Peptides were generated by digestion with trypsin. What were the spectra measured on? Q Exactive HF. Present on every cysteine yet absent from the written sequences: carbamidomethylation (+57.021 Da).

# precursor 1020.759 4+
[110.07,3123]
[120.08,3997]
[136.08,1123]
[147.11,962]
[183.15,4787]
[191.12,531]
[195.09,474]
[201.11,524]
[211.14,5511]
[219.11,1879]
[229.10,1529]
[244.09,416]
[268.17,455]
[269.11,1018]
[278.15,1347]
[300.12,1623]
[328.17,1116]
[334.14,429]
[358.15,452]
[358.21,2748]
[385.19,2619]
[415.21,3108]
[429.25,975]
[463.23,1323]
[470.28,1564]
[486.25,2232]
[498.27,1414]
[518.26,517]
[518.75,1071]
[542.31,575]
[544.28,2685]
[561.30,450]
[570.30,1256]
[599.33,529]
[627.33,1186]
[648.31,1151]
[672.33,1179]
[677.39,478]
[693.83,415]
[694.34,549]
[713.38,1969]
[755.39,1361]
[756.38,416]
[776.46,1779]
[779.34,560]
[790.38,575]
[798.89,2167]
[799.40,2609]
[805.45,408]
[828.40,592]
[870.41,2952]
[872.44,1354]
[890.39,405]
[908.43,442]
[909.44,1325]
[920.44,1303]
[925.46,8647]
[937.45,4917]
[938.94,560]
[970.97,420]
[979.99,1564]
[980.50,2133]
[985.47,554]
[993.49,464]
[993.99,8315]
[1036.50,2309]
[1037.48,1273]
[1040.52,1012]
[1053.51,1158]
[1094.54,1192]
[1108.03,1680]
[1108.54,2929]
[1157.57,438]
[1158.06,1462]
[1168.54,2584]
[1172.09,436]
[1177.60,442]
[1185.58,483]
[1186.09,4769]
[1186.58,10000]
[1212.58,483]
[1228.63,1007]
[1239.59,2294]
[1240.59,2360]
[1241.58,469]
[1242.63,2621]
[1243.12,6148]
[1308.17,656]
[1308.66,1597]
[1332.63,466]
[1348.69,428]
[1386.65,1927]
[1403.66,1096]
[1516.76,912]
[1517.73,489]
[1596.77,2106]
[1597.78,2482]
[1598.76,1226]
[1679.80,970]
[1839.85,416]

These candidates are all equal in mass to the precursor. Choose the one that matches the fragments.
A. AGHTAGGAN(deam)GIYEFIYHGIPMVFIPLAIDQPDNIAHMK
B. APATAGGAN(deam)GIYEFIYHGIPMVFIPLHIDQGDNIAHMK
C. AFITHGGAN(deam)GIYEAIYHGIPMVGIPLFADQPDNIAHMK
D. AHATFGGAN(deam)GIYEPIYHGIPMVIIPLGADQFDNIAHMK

C.

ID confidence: very high
Peak annotations: H immonium = 110.07, F immonium = 120.08, Y immonium = 136.08, y1 = 147.11, internal IP-28 = 183.15, a2 = 191.12, internal HG = 195.09, b2-18 = 201.11, internal IP = 211.14, b2 = 219.11, internal PM = 229.10, internal DQ = 244.09, internal GIP = 268.17, internal HM = 269.11, y2 = 278.15, internal PMV = 328.17, internal FAD = 334.14, internal YHG = 358.15, internal PLF = 358.21, internal PMVG = 385.19, y3 = 415.21, internal PLFA = 429.25, y8^2+ = 463.23, y4 = 486.25, internal PMVGI = 498.27, y9-18^2+ = 518.26, y9-17^2+ = 518.75, a5 = 542.31, internal PLFAD = 544.28, b5 = 570.30, y5 = 599.33, b6 = 627.33, internal PDNIAH = 648.31, internal PLFADQ = 672.33, y12^2+ = 693.83, y6 = 713.38, b8 = 755.39, y14-17^2+ = 790.38, y14^2+ = 798.89, y7 = 828.40, b9 = 870.41, y8-17 = 908.43, y8 = 925.46, b18^2+ = 937.45, b19-17^2+ = 985.47, b19^2+ = 993.99, y9-17 = 1036.50, b11 = 1040.52, y9 = 1053.51, b21^2+ = 1108.03, b22^2+ = 1157.57, y10 = 1168.54, b12-18 = 1185.58, b23^2+ = 1186.09, y11 = 1239.59, y11 iso1 = 1240.59, b24^2+ = 1242.63, b24^2+ iso1 = 1243.12, b13 = 1332.63, y12 = 1386.65, b14 = 1403.66, b15 = 1516.76, y14 = 1596.77, y14 iso1 = 1597.78, b16 = 1679.80